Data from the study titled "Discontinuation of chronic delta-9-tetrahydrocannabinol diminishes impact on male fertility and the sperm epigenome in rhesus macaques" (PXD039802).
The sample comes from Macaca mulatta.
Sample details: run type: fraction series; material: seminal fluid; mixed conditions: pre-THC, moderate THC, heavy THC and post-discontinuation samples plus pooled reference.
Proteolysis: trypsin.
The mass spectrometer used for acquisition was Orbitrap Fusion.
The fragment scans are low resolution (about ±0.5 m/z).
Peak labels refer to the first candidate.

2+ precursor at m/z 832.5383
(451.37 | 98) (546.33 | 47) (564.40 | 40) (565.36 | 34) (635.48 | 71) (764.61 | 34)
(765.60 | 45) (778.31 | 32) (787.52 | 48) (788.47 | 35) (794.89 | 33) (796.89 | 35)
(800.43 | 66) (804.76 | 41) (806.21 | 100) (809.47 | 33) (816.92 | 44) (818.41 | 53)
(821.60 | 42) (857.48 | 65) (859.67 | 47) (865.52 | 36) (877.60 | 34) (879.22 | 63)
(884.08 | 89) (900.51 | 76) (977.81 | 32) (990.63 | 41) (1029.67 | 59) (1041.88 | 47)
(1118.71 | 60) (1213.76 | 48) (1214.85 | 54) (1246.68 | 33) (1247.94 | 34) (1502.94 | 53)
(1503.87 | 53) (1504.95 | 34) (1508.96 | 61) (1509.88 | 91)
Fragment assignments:
y1 +K[TMTpro]: 451.37
y2 +L: 564.40
y3 +A: 635.48
y4 +E: 764.61
y5 +I: 877.60
y6 +L: 990.63
y7 +Q: 1118.71
y8 +Q: 1246.68
b2 +[TMTpro]-LQ: 546.33
b4 +QL: 787.52
b5 +I: 900.51
b6 +E: 1029.67
b8 +AL: 1213.76
Sequence: [TMTpro]-LQQLIEALK[TMTpro]
Estimated confidence: secure
Mods: a TMTpro tag on the N-terminus and a TMTpro tag on K9 | Elemental formula: C64[13C]14H136N14[15N]4O20 | Theoretical neutral mass: 1663.0529 Da | Share of listed intensity explained: 34% | Bond coverage: 8 of 8 | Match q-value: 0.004 | Neutral mass: 1663.062 Da